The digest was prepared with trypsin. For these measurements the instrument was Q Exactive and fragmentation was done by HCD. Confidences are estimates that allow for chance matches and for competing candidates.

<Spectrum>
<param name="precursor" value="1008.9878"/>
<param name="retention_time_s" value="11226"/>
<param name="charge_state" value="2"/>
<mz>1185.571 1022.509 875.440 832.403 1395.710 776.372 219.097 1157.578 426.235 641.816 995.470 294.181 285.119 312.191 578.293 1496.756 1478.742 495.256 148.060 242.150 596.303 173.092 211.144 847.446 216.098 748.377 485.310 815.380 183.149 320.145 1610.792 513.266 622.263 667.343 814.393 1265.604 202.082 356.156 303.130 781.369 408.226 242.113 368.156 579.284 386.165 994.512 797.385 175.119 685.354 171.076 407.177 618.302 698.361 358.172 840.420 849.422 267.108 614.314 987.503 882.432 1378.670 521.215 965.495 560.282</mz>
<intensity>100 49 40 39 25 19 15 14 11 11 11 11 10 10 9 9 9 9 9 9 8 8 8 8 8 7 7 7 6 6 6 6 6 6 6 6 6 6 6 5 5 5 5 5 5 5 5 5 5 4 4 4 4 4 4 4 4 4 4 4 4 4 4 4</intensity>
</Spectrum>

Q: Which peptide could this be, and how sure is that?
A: GALYYAHVFYPLTNSTAE [high, 99%]

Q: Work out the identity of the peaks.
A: 148.060 y1, 173.092 internal-TA, 183.149 internal-PL-CO, 202.082 internal-NS, 211.144 internal-PL, 216.098 internal-TN, 219.097 y2, 242.150 b3, 285.119 internal-TNS-H2O, 294.181 internal-PLT-H2O, 303.130 internal-TNS, 312.191 internal-PLT, 320.145 y3, 407.177 y4, 426.235 internal-PLTN, 513.266 internal-PLTNS, 521.215 y5, 614.314 internal-PLTNST, 622.263 y6, 641.816 b11^2+, 698.361 b12^2+, 748.377 a7, 776.372 b7, 797.385 b14-NH3^2+, 814.393 y8-H2O, 815.380 y8-NH3, 832.403 y8, 840.420 b15-H2O^2+, 847.446 a8, 849.422 b15^2+, 875.440 b8, 994.512 a9, 995.470 y9, 1022.509 b9, 1157.578 a10, 1185.571 b10, 1378.670 y12, 1395.710 b12, 1478.742 b13-H2O, 1496.756 b13, 1610.792 b14

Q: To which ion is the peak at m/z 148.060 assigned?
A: The peak at m/z 148.060 is the ion y1, which here means the last residue (E), charge 1+.

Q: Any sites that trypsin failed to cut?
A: No.

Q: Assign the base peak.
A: The ion at m/z 1185.571 is b10, corresponding to the first 10 residues (GALYYAHVFY), charge 1+.

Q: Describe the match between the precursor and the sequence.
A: Calculated m/z: 1008.9887; error: -0.9 ppm.